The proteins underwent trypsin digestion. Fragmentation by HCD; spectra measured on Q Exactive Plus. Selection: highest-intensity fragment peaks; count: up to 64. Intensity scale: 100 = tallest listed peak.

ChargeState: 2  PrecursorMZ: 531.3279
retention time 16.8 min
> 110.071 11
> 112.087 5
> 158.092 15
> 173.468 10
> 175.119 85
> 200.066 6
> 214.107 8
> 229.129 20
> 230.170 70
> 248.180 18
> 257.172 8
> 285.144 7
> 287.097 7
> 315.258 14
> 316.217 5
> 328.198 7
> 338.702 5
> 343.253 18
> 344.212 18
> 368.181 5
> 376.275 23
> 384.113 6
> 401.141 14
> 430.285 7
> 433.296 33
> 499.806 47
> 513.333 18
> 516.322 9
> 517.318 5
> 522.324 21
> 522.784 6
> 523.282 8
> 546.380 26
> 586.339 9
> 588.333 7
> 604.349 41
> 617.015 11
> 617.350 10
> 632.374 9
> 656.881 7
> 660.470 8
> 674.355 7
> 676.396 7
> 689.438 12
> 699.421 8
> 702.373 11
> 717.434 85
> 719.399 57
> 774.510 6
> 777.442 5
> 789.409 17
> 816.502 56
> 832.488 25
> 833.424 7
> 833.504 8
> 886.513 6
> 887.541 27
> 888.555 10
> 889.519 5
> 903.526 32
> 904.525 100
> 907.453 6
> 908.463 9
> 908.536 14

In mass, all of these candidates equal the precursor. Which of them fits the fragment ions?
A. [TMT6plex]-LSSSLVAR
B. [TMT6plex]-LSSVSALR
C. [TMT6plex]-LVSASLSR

A, peptide [TMT6plex]-LSSSLVAR. b and y ions that find a matching peak: 10 for A, 7 for B and 4 for C.

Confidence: confident, 99%
Fragment ions: 717.434 [b5] | 175.119 [y1] | 230.170 [intact tag] | 719.399 [y7] | 816.502 [b6] | 604.349 [b4] | 887.541 [b7] | 522.324 [precursor-H2O++] | 229.129 [y2-NH3] | 343.253 [b1] | 158.092 [y1-NH3] | 315.258 [a1] | 689.438 [a5] | 702.373 [y7-NH3] | 632.374 [y6] | 586.339 [b4-H2O] | 699.421 [b5-H2O] | 430.285 [b2] | 328.198 [y3-NH3] | 112.087 [Imm-R-NH3] | 517.318 [b3]